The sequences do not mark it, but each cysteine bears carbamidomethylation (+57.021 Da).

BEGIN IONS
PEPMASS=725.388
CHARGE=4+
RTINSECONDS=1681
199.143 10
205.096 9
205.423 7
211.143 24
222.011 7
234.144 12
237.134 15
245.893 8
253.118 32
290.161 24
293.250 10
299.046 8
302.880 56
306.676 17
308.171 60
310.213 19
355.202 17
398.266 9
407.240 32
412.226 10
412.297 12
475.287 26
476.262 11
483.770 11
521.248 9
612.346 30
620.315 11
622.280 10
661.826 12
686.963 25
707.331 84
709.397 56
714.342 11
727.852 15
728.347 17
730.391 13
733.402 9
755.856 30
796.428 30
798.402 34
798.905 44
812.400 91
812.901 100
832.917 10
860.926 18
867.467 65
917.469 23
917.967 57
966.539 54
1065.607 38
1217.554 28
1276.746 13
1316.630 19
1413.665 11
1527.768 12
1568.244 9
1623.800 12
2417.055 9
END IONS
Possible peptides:
* GLHVVEFREECGPLPIVVASPHGALSK (0.99)
Modifications: only the fixed ones; Calculated monoisotopic mass: 2897.5222 Da; Cleavages seen: 14 of 26; Protein's organism: Mus musculus; Residues the ladder does not order: G1-H3, V5-G12, G23-L25, S26-K27
Fragment assignments:
| m/z | ion |
|---|---|
| 812.901 | b14^2 M+1 |
| 812.400 | b14^2 |
| 707.331 | b12^2 |
| 867.467 | y9 |
| 308.171 | b3 |
| 709.397 | y7 |
| 966.539 | y10 |
| 1065.607 | y11 |
| 407.240 | b4 |
| 755.856 | b13^2 |
| 796.428 | y8 |
| 612.346 | y6 |
| 475.287 | y5 |
| 211.143 | int. PL |
| 290.161 | b3-H2O |
| 917.469 | b16^2 |
| 310.213 | int. PIV |
| 860.926 | b15^2 |
| 306.676 | y6^2 |
| 355.202 | y7^2 |
| 237.134 | y7^3 |
| 234.144 | y2 |
| 1623.800 | b14 |
| 483.770 | y10^2 |
| 1413.665 | b12 |
| 476.262 | int. PHGAL |
| 199.143 | int. VV |

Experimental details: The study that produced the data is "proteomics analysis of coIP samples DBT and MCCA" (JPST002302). The sample material stems from Mus musculus. The sample: genotype: wild type; treatment: IgG control pull-down. Digested with trypsin. Instrument and fragmentation method: Q Exactive, HCD.